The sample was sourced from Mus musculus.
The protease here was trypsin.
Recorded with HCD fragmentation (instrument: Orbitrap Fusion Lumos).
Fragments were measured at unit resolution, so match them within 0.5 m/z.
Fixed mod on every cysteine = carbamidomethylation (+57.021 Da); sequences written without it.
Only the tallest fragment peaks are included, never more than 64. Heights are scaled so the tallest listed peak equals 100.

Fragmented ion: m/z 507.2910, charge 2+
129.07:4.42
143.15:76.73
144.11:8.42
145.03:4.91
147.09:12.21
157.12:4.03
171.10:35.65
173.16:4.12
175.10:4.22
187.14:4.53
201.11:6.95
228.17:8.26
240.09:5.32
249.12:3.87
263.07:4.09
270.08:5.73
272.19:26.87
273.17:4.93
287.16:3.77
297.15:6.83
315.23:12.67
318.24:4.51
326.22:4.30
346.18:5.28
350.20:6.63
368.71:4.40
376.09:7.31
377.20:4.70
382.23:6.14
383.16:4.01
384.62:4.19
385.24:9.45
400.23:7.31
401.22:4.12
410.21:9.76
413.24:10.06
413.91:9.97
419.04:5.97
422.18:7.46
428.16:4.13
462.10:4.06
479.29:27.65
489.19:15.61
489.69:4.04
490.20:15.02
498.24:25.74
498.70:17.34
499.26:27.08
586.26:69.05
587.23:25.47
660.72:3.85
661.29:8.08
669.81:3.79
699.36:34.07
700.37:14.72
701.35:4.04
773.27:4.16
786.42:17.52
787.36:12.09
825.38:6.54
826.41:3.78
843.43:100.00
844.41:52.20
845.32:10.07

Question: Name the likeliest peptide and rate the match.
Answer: GLGSLSNLPR (99%)

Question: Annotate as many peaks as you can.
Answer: {"a2": 143.15, "y1-18": 157.12, "b2": 171.10, "y1": 175.10, "b3": 228.17, "y2": 272.19, "a4": 287.16, "b4-18": 297.15, "b4": 315.23, "y6^2": 350.20, "y3": 385.24, "a5": 400.23, "b5-18": 410.21, "y8-18^2": 413.24, "y8^2": 422.18, "b5": 428.16, "parent-18^2": 498.24, "y4": 499.26, "y5": 586.26, "y5+i": 587.23, "y6": 699.36, "y6+i": 700.37, "y7": 786.42, "y8-18": 825.38, "y8": 843.43, "y8+i": 844.41}

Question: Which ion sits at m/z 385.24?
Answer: The signal at m/z 385.24 corresponds to y3, namely the last 3 residues (LPR), charge 1+.

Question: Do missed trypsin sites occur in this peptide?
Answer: Missed sites: 0.

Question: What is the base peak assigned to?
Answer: m/z 843.43 represents y8, namely the last 8 residues (GSLSNLPR), charge 1+.